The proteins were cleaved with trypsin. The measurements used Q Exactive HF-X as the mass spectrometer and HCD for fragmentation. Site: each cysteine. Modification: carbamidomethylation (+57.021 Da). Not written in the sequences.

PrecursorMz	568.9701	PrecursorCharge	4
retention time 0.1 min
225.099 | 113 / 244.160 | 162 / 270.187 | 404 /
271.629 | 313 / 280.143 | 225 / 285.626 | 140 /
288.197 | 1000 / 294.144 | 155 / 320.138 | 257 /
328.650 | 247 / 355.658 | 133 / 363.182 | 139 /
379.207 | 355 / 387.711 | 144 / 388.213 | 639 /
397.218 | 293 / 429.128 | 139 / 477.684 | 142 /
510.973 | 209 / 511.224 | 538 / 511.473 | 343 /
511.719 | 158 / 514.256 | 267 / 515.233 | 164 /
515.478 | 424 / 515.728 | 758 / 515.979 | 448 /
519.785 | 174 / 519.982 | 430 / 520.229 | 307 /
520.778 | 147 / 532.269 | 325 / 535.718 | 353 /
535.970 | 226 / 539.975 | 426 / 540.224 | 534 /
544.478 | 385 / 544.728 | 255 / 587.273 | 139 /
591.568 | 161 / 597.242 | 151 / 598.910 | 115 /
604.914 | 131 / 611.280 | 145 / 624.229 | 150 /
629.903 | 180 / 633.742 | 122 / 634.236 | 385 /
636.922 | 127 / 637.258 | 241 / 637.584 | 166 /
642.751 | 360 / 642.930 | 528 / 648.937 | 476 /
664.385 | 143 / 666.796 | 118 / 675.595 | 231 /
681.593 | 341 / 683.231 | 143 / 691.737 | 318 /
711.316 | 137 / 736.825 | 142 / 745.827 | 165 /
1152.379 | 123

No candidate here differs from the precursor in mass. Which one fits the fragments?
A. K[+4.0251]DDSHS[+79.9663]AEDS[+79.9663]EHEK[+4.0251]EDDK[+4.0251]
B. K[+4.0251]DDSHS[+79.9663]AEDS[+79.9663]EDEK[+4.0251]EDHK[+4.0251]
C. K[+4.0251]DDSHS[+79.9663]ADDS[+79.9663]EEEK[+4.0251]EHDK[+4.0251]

Choice B, K[+4.0251]DDSHS[+79.9663]AEDS[+79.9663]EDEK[+4.0251]EDHK[+4.0251]. The matched b and y ions number 4 for A, 9 for B and 7 for C.

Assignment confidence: strong
Assignments: 270.187 -> y2-H2O+, 285.626 -> b5-NH3++, 288.197 -> y2+, 294.144 -> b5++, 328.650 -> b6-H3PO4++, 363.182 -> b3+, 388.213 -> y6-H2O++, 397.218 -> y6++, 477.684 -> b8++, 514.256 -> y4-H2O+, 515.233 -> y4-NH3+, 532.269 -> y4+, 544.478 -> prec-H3PO4++++, 544.728 -> prec-H3PO4++++ iso1, 587.273 -> b5+, 611.280 -> y10-H3PO4++, 624.229 -> b15+++, 634.236 -> b11-H3PO4++, 664.385 -> y5+, 691.737 -> b12-H3PO4++, 711.316 -> y12-H3PO4++